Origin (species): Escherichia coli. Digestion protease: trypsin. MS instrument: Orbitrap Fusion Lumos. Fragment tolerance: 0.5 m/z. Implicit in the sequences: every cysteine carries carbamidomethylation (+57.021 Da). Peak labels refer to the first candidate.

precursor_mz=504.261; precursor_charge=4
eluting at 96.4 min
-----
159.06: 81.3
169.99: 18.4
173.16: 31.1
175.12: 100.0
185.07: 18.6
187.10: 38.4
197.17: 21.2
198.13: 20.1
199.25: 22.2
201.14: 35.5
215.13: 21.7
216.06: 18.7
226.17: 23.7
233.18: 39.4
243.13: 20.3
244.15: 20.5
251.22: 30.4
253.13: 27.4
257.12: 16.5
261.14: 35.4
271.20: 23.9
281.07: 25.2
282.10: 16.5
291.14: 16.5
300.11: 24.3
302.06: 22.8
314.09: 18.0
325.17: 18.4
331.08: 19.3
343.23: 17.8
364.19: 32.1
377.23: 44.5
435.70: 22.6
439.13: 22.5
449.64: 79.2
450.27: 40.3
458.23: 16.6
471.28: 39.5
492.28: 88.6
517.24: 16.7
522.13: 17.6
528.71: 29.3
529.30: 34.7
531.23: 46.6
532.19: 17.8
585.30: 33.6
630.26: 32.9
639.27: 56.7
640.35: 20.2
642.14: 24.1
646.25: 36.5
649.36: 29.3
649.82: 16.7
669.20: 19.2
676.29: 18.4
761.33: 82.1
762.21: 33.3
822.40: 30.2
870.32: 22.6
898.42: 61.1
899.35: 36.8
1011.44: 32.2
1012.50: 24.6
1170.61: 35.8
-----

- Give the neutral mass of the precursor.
  Multiplying (m/z − 1.00728) by 4 gives a neutral mass of 2013.015 Da.

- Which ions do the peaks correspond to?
  173.16 a2+ | 175.12 y1+ | 201.14 b2+ | 251.22 b5++ | 449.64 y7++ | 531.23 y4+ | 532.19 y4+ M+1 | 630.26 b6+ | 646.25 y5+ | 676.29 b12-NH3++ or b12-H2O++ | 761.33 y6+ | 762.21 y6+ M+1 | 898.42 y7+ | 899.35 y7+ M+1 | 1011.44 y8+ | 1012.50 y8+ M+1

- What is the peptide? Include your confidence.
  LSKDGEIFLLHDDNLER (99%)

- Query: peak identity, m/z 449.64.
  m/z 449.64 is due to y7++, that is, the last 7 residues (HDDNLER), charge 2+.

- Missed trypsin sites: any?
  The count is 1, after K3.

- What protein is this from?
  Glycerophosphodiester phosphodiesterase, cytoplasmic (ugpQ, P10908), residues 44 to 60.

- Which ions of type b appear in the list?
  b2, b5 and b6.